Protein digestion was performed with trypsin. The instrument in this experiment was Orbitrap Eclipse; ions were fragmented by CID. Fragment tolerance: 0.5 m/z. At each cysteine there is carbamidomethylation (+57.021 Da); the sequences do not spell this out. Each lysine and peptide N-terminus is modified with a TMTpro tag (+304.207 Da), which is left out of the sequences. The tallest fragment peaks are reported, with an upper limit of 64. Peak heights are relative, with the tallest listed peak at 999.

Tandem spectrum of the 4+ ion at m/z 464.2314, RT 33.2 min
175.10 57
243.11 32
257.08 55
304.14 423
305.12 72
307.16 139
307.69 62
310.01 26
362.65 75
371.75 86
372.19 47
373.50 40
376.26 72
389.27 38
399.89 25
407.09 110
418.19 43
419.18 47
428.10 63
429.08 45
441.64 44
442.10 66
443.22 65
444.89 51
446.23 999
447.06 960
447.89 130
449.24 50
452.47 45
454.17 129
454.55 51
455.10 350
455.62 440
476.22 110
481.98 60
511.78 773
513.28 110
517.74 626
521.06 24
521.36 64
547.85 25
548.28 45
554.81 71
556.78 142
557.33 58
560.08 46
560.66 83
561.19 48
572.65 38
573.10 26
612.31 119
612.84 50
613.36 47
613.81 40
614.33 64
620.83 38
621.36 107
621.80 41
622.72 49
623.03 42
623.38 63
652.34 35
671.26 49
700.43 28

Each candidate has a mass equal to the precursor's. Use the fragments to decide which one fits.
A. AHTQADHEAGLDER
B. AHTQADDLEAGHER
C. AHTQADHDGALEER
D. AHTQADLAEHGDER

Choice D, AHTQADLAEHGDER. For the b and y ions, the match counts are 18 for A, 17 for B, 16 for C and 21 for D.

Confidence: confident
Marked peaks: 175.10 is y1 | 304.14 is y2 | 307.16 is y5²⁺ | 376.26 is b1 | 407.09 is y7²⁺ or b5²⁺ | 419.18 is y3 | 476.22 is y4 | 513.28 is b2 | 517.74 is b12³⁺ | 556.78 is y10²⁺ or b8²⁺ | 560.66 is b13³⁺ | 614.33 is b3